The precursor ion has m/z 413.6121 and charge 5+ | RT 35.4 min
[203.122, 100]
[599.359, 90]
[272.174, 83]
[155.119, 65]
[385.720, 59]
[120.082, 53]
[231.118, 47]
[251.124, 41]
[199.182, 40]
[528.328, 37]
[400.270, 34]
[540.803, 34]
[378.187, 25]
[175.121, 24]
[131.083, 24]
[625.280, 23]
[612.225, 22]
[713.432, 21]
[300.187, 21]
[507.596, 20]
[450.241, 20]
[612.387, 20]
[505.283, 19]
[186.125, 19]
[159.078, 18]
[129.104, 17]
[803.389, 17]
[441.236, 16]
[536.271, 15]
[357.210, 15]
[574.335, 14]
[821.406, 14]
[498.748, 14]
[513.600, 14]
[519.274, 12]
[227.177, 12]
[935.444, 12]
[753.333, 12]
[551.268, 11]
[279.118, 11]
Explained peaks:
  175.121 y1
  272.174 y2
  400.270 y3
  528.328 y4
  300.187 y5 2+
  357.210 y6 2+
  385.720 y7 2+
  450.241 y8 2+
  519.274 y14 3+
  231.118 b2
  378.187 b3
  441.236 y8-H2O 2+
  498.748 y9-NH3 2+
  203.122 a2
  251.124 int(MF-CO)
  279.118 int(MF)
  536.271 int(FMTR)
  120.082 F immonium
Possible sequences:
1. VMFMTRPTSNEGNAQKPR 99%
Mods: none | Molecular formula: C86H142N28O27S2 | Theoretical neutral mass: 2063.0041 Da | Protein: Neuronal acetylcholine receptor subunit alpha-3 (CHRNA3, P32297) | Protein positions: 353-370 | Neutral mass: 2063.024 Da

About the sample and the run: Sample origin: Homo sapiens. The sample was digested using trypsin. MS2 fragmentation method: HCD.